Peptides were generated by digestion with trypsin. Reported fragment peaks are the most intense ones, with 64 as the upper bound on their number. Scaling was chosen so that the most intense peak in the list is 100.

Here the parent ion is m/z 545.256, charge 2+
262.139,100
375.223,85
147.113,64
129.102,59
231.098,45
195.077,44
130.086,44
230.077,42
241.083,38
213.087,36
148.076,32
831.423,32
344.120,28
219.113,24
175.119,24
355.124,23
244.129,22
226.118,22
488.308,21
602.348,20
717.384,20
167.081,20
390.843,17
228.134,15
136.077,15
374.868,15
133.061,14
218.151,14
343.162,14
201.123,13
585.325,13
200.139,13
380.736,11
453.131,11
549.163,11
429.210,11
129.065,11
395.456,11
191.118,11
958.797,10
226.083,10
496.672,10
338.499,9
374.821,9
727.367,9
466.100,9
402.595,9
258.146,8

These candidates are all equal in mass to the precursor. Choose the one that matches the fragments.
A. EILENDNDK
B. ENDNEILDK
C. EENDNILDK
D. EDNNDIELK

C, which is EENDNILDK. b and y ions that find a matching peak: 2 for A, 4 for B, 7 for C and 1 for D.

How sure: 99%
What each peak is:
| m/z | ion |
|---|---|
| 129.102 | y(1)-H2O |
| 130.086 | y(1)-NH3 |
| 147.113 | y(1) |
| 200.139 | int(NI-CO) |
| 228.134 | int(NI) |
| 230.077 | int(ND) |
| 231.098 | a(2) |
| 241.083 | b(2)-H2O |
| 244.129 | y(2)-H2O |
| 262.139 | y(2) |
| 343.162 | int(DNI) |
| 344.120 | int(NDN) |
| 355.124 | b(3)-H2O |
| 375.223 | y(3) |
| 488.308 | y(4) |
| 585.325 | y(5)-NH3 |
| 602.348 | y(5) |
| 717.384 | y(6) |
| 831.423 | y(7) |